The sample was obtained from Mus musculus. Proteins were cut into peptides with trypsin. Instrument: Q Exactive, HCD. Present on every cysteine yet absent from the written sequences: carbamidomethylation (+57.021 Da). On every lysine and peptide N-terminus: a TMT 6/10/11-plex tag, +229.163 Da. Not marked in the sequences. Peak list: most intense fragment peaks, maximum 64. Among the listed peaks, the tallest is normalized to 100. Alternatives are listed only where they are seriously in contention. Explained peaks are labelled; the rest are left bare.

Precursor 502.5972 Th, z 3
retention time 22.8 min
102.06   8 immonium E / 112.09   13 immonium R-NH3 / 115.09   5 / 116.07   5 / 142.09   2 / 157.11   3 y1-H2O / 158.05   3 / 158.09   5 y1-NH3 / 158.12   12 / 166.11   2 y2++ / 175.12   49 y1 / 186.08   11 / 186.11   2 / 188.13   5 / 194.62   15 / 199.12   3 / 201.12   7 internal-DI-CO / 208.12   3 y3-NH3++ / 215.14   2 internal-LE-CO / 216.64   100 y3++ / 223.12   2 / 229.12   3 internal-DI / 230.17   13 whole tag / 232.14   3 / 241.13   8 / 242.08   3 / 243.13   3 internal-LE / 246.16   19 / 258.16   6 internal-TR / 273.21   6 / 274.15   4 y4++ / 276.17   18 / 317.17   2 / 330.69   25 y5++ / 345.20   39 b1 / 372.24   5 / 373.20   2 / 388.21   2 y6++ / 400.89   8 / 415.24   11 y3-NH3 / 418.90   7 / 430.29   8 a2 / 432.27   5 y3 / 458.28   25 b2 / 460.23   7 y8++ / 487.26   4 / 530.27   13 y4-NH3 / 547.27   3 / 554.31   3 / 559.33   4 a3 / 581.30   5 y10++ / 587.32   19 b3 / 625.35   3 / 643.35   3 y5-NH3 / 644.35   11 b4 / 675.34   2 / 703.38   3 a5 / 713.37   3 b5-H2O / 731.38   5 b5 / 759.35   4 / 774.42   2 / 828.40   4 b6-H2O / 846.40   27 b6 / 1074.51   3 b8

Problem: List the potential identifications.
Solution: DLEGSDIDTRR
ID confidence: confident, 99%

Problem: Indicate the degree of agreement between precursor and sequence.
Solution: The m/z should be 502.5968 in theory, so the error is +0.9 ppm.

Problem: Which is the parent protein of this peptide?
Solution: Exportin-2 (Cse1l, Q9ERK4), residues 373 to 383.

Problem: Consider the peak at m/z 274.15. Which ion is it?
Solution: The signal at m/z 274.15 is annotated y4++: the last 4 residues (DTRR), charge 2+.